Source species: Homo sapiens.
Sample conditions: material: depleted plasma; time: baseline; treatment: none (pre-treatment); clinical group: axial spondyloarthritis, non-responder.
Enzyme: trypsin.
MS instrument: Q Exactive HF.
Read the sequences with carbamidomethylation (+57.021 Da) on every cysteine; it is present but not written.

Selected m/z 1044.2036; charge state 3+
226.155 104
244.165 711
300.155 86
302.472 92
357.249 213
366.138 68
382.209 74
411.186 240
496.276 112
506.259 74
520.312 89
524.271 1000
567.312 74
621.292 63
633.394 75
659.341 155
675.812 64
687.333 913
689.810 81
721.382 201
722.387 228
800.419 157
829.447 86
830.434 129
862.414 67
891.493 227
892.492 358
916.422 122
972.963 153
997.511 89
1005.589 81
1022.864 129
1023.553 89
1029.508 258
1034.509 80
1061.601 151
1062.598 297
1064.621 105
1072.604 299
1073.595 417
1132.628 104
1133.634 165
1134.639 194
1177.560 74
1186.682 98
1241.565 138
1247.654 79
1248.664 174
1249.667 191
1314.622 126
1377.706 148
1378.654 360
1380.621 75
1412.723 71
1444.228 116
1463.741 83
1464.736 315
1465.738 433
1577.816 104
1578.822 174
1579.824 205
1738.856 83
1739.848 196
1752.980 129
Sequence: FRVVSM[Oxidation]DENFHPLNELIPLVYIQ[Deamidated]DPK
Chance of being right: 55%
Next best: something else, probability 45%
Annotation: [(226.155, "y(2)-H2O"), (244.165, "y(2)"), (567.312, "internal PLNEL"), (621.292, "b(10)²⁺"), (689.810, "b(11)²⁺"), (916.422, "b(15)²⁺"), (972.963, "b(16)²⁺"), (1022.864, "prec-CH4SO³⁺"), (1029.508, "b(17)²⁺"), (1073.595, "y(9)"), (1177.560, "b(10)-CH4SO"), (1186.682, "y(10)"), (1241.565, "b(10)"), (1314.622, "b(11)-CH4SO"), (1377.706, "b(23)-H2O²⁺"), (1444.228, "b(24)²⁺"), (1752.980, "y(15)")]